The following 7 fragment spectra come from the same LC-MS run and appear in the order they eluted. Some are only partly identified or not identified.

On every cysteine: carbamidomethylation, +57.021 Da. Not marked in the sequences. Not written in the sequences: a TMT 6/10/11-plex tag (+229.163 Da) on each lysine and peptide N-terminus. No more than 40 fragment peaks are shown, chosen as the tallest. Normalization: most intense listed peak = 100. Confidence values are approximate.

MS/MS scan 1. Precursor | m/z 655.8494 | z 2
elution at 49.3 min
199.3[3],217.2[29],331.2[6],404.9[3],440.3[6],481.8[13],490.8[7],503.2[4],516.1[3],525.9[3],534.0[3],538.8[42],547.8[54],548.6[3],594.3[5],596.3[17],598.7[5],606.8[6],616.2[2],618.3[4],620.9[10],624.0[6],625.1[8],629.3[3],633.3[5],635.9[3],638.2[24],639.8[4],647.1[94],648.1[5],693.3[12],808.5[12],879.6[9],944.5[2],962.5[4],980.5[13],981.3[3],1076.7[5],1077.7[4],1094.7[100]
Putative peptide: HQVVDATNPT
Confidence in the match: confident, 99%
Fragment assignments:
199.3[3] y2-H2O,217.2[29] y2,331.2[6] y3,404.9[3] n/a,440.3[6] n/a,481.8[13] b7-H2O 2+,490.8[7] n/a,503.2[4] y5,516.1[3] n/a,525.9[3] n/a,534.0[3] n/a,538.8[42] b8-H2O 2+,547.8[54] b8 2+,548.6[3] n/a,594.3[5] b3,596.3[17] b9 2+,598.7[5] n/a,606.8[6] n/a,616.2[2] n/a,618.3[4] y6,620.9[10] n/a,624.0[6] n/a,625.1[8] n/a,629.3[3] n/a,633.3[5] n/a,635.9[3] n/a,638.2[24] n/a,639.8[4] n/a,647.1[94] parent-H2O 2+,648.1[5] n/a,693.3[12] b4,808.5[12] b5,879.6[9] b6,944.5[2] y9,962.5[4] b7-H2O,980.5[13] b7,981.3[3] n/a,1076.7[5] b8-H2O,1077.7[4] n/a,1094.7[100] b8

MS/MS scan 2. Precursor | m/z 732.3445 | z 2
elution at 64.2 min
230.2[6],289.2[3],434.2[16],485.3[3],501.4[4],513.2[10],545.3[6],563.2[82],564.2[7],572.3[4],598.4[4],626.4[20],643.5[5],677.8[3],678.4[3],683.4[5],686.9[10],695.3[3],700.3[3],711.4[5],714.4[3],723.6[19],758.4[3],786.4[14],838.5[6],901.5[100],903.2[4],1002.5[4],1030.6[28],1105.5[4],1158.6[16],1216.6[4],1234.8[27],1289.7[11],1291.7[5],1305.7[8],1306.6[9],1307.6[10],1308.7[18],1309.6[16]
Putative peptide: SDPAWN(deam)EQMR
Confidence in the match: confident, 98%
Fragment assignments:
230.2[6] n/a,289.2[3] n/a,434.2[16] y3,485.3[3] n/a,501.4[4] a3,513.2[10] n/a,545.3[6] y4-H2O,563.2[82] y4,564.2[7] y4 iso1,572.3[4] a4,598.4[4] n/a,626.4[20] n/a,643.5[5] n/a,677.8[3] n/a,678.4[3] y5,683.4[5] n/a,686.9[10] n/a,695.3[3] n/a,700.3[3] n/a,711.4[5] n/a,714.4[3] n/a,723.6[19] parent-H2O 2+,758.4[3] a5,786.4[14] b5,838.5[6] n/a,901.5[100] b6,903.2[4] n/a,1002.5[4] a7,1030.6[28] b7,1105.5[4] n/a,1158.6[16] b8,1216.6[4] n/a,1234.8[27] n/a,1289.7[11] b9,1291.7[5] n/a,1305.7[8] n/a,1306.6[9] n/a,1307.6[10] n/a,1308.7[18] n/a,1309.6[16] n/a

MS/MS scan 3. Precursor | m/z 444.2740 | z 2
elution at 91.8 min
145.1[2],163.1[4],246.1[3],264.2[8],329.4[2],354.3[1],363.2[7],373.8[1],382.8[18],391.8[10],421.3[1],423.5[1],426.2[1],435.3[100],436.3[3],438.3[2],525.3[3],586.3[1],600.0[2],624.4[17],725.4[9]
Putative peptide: VPVVTGS
Confidence in the match: confident, 99%
Fragment assignments:
145.1[2] n/a,163.1[4] y2,246.1[3] y3-H2O,264.2[8] y3,329.4[2] n/a,354.3[1] n/a,363.2[7] y4,373.8[1] n/a,382.8[18] n/a,391.8[10] n/a,421.3[1] n/a,423.5[1] n/a,426.2[1] n/a,435.3[100] parent-H2O 2+,436.3[3] n/a,438.3[2] n/a,525.3[3] b3,586.3[1] n/a,600.0[2] n/a,624.4[17] b4,725.4[9] b5

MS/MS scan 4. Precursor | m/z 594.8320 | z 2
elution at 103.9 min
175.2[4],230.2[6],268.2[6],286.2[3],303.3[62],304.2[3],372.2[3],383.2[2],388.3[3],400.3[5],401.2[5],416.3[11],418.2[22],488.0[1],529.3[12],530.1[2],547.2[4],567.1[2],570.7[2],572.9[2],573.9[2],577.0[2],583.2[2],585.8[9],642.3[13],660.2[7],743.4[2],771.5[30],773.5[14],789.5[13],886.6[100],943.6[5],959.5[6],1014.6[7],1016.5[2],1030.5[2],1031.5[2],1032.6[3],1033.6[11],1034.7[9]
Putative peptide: WLLEN(deam)GAR
Confidence in the match: confident, 99%
Fragment assignments:
175.2[4] y1,230.2[6] n/a,268.2[6] n/a,286.2[3] y3-NH3,303.3[62] y3,304.2[3] n/a,372.2[3] n/a,383.2[2] n/a,388.3[3] a1,400.3[5] y4-H2O,401.2[5] n/a,416.3[11] b1,418.2[22] y4,488.0[1] n/a,529.3[12] b2,530.1[2] b2 iso1,547.2[4] y5,567.1[2] n/a,570.7[2] n/a,572.9[2] n/a,573.9[2] n/a,577.0[2] n/a,583.2[2] n/a,585.8[9] parent-H2O 2+,642.3[13] y6-H2O or b3,660.2[7] y6,743.4[2] a4,771.5[30] b4,773.5[14] y7,789.5[13] n/a,886.6[100] b5,943.6[5] b6,959.5[6] n/a,1014.6[7] b7,1016.5[2] n/a,1030.5[2] n/a,1031.5[2] n/a,1032.6[3] n/a,1033.6[11] n/a,1034.7[9] n/a

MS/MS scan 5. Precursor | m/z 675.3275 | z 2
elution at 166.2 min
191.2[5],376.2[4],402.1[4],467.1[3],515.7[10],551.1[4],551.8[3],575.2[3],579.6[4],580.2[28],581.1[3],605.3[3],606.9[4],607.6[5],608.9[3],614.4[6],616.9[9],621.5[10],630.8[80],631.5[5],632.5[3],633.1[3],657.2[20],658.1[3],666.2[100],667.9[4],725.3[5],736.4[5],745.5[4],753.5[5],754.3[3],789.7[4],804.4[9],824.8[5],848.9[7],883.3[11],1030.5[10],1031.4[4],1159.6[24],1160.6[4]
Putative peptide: DLYDFFETA
Confidence in the match: confident, 99%
Fragment assignments:
191.2[5] y2,376.2[4] n/a,402.1[4] n/a,467.1[3] n/a,515.7[10] n/a,551.1[4] n/a,551.8[3] n/a,575.2[3] n/a,579.6[4] n/a,580.2[28] n/a,581.1[3] n/a,605.3[3] n/a,606.9[4] n/a,607.6[5] n/a,608.9[3] n/a,614.4[6] y5,616.9[9] n/a,621.5[10] b3,630.8[80] n/a,631.5[5] n/a,632.5[3] n/a,633.1[3] n/a,657.2[20] n/a,658.1[3] n/a,666.2[100] parent-H2O 2+,667.9[4] n/a,725.3[5] n/a,736.4[5] b4,745.5[4] n/a,753.5[5] n/a,754.3[3] n/a,789.7[4] n/a,804.4[9] n/a,824.8[5] n/a,848.9[7] n/a,883.3[11] b5,1030.5[10] b6,1031.4[4] b6 iso1,1159.6[24] b7,1160.6[4] b7 iso1

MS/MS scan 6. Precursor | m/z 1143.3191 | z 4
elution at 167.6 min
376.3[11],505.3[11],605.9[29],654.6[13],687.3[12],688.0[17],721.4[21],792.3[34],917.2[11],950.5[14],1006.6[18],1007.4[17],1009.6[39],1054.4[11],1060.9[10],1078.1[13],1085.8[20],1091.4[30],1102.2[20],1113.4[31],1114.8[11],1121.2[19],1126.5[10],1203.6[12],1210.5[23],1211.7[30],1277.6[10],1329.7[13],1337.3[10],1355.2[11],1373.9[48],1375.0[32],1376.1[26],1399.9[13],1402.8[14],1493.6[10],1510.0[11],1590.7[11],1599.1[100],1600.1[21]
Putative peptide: VAFTAYGSLAYPNGEPASDVVM(ox)ALYQGSSLQDEVATDEK isolated at M+2
Confidence in the match: tentative, 55%
Fragment assignments:
376.3[11] y1,505.3[11] y2,605.9[29] b10 2+,654.6[13] n/a,687.3[12] b11 2+,688.0[17] n/a,721.4[21] y4,792.3[34] y5,917.2[11] n/a,950.5[14] n/a,1006.6[18] y16 2+,1007.4[17] n/a,1009.6[39] n/a,1054.4[11] n/a,1060.9[10] n/a,1078.1[13] n/a,1085.8[20] n/a,1091.4[30] n/a,1102.2[20] n/a,1113.4[31] n/a,1114.8[11] n/a,1121.2[19] n/a,1126.5[10] n/a,1203.6[12] n/a,1210.5[23] b10,1211.7[30] n/a,1277.6[10] n/a,1329.7[13] n/a,1337.3[10] n/a,1355.2[11] n/a,1373.9[48] b11,1375.0[32] b11 iso1,1376.1[26] n/a,1399.9[13] y24 2+,1402.8[14] n/a,1493.6[10] n/a,1510.0[11] b27 2+,1590.7[11] y13-NH3,1599.1[100] n/a,1600.1[21] n/a

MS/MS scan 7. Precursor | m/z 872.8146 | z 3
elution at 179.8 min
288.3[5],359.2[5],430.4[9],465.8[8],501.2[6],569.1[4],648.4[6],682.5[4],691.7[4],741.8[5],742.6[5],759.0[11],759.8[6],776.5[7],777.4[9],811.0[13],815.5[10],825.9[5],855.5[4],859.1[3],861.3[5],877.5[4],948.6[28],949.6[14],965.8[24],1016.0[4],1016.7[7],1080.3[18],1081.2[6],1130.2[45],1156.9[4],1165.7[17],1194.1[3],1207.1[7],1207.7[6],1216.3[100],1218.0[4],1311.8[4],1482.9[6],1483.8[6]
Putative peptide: TVAFQTAPGPFGLISNVTGAVATPA
Confidence in the match: fairly confident, 90%
Fragment assignments:
288.3[5] y3,359.2[5] y4,430.4[9] b2,465.8[8] n/a,501.2[6] b3,569.1[4] n/a,648.4[6] b4,682.5[4] n/a,691.7[4] n/a,741.8[5] n/a,742.6[5] n/a,759.0[11] b13 2+,759.8[6] n/a,776.5[7] b5,777.4[9] n/a,811.0[13] n/a,815.5[10] b14 2+,825.9[5] n/a,855.5[4] n/a,859.1[3] b15 2+,861.3[5] n/a,877.5[4] b6,948.6[28] b7,949.6[14] b7 iso1,965.8[24] b17 2+,1016.0[4] b18 2+,1016.7[7] n/a,1080.3[18] b20 2+,1081.2[6] n/a,1130.2[45] n/a,1156.9[4] n/a,1165.7[17] n/a,1194.1[3] n/a,1207.1[7] n/a,1207.7[6] n/a,1216.3[100] n/a,1218.0[4] n/a,1311.8[4] n/a,1482.9[6] n/a,1483.8[6] n/a

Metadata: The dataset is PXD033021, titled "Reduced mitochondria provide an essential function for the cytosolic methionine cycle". Source species: Paratrimastix pyriformis. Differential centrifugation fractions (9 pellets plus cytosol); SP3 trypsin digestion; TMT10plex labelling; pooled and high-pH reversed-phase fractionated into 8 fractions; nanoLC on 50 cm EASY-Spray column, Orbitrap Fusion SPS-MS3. Digestion protease: trypsin. How were the spectra acquired? On Orbitrap Fusion, using CID. MS2 resolution: low (0.5 m/z tolerance).